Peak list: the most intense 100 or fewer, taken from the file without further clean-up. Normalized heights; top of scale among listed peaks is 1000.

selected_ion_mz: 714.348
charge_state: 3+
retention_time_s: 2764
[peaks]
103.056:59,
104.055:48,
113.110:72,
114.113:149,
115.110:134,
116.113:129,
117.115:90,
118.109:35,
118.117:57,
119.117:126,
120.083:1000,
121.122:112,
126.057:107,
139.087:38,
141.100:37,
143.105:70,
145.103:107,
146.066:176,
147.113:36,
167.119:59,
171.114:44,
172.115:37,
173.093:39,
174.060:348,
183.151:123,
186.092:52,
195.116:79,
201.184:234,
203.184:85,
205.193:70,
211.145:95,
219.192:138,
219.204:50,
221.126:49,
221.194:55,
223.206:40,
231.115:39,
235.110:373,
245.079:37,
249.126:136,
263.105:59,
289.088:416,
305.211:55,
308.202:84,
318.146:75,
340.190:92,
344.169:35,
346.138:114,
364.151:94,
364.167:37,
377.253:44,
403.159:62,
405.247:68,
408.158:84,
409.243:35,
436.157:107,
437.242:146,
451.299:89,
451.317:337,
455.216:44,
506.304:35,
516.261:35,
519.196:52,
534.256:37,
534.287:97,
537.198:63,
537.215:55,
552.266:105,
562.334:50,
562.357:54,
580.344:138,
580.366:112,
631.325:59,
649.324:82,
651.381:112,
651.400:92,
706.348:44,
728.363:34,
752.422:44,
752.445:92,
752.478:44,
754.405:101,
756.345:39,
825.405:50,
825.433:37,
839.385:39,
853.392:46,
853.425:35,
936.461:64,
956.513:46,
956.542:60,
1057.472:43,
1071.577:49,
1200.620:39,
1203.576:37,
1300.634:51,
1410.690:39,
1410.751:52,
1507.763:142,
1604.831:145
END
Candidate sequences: {"[+42.0106]-MDFTPPPIEDGFTAEK[+304.2054]": "very strong"}
Modified residues: acetylation on the N-terminus and an iTRAQ 8-plex tag on K16 | Explained intensity: 42% | Bonds covered: 13 of 15 | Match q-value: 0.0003 | Order taken from the database: P7-I8, G11-F12
Ions assigned:
- 104.055: imm M
- 113.110: tag reporter
- 114.113: tag reporter
- 115.110: tag reporter
- 116.113: tag reporter
- 117.115: tag reporter
- 118.109: tag reporter
- 118.117: tag reporter
- 119.117: tag reporter
- 121.122: tag reporter
- 146.066: a1
- 174.060: b1
- 289.088: b2
- 308.202: internal-PPI
- 340.190: internal-PIE
- 364.151: internal-DFT
- 408.158: a3
- 436.157: b3
- 437.242: internal-PPIE
- 451.317: y1
- 455.216: internal-PIED
- 519.196: b4-H2O
- 537.198: b4
- 552.266: internal-PPIED
- 562.357: y2-H2O
- 580.366: y2
- 649.324: internal-PPPIED
- 651.400: y3
- 752.445: y4
- 754.405: y11^2
- 956.542: y6
- 1071.577: y7
- 1200.620: y8
- 1410.751: y10
- 1604.831: y12

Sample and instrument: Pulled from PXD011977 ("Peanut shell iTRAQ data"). The specimen is from Arachis hypogaea. Sample details: run type: fraction series; material: shell; extract: high-pH reversed-phase peptide fraction; itraq channels: mixed treatment conditions. Protease used: trypsin. MS used: TripleTOF 5600.